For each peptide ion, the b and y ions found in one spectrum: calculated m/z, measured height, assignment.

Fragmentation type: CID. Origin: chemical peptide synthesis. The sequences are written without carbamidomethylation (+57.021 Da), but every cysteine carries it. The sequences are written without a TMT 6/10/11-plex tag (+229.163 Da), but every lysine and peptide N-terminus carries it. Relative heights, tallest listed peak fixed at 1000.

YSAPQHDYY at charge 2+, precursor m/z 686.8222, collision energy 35
345.145/10 y2
393.234/10 b1
457.240/80 b6^2+
480.266/20 b2
514.754/1000 b7^2+
551.303/130 b3
596.285/560 b8^2+
597.230/80 y4
648.355/10 b4
776.414/280 b5
822.342/50 y6
913.473/40 b6
1028.500/20 b7

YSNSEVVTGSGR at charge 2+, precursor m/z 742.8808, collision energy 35
288.659/14 y6^2+
319.172/29 y3
376.194/130 y4
393.234/333 b1
402.714/14 y8^2+
477.242/188 y5
480.266/174 b2
546.768/29 y11^2+
576.310/232 y6
594.308/275 b3
675.378/797 y7
681.341/188 b4
804.421/159 y8
810.383/1000 b5
891.453/391 y9
909.452/797 b6
1005.496/333 y10
1008.520/826 b7
1092.528/812 y11
1109.568/246 b8
1166.589/101 b9
1253.621/87 b10
1310.643/188 b11

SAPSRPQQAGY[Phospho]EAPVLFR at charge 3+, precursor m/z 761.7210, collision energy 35
316.200/10 y5^2+
317.202/70 b1
322.187/80 y2
364.716/180 b5^2+
388.239/160 b2
413.243/10 b6^2+
435.271/190 y3
477.272/180 b7^2+
485.292/30 b3
534.340/30 y4
541.301/220 b8^2+
566.265/20 y9^2+
572.324/70 b4
576.820/430 b9^2+
601.784/40 y10^2+
605.331/130 b10^2+
631.393/220 y5
665.813/30 y11^2+
702.430/350 y6
726.845/100 b11^2+
729.842/1000 y12^2+
778.369/100 y13^2+
791.367/510 b12^2+
825.478/20 b6
826.885/600 b13^2+
831.472/70 y7
856.419/30 y14^2+
875.412/100 b14^2+
899.935/60 y15^2+
924.946/380 b15^2+
948.462/210 y16^2+
953.537/30 b7
981.488/260 b16^2+
983.980/30 y17^2+
1055.022/140 b17^2+
1074.502/50 y8
1081.595/10 b8
1131.523/310 y9
1152.632/10 b9
1202.561/130 y10
1555.730/70 y13

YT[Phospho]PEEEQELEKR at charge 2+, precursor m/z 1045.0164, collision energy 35
393.234/50 b1
532.377/150 y2
574.248/170 b2
661.419/20 y3
671.300/10 b3
758.396/110 y10^2+
774.503/100 y4
800.343/110 b4
848.903/70 y11^2+
903.546/60 y5
929.385/100 b5
957.961/60 b11^2+
1031.605/20 y6
1160.647/70 y7
1289.690/100 y8
1315.529/20 b8
1428.613/30 b9
1515.785/1000 y10
1557.656/70 b10
1914.914/30 b11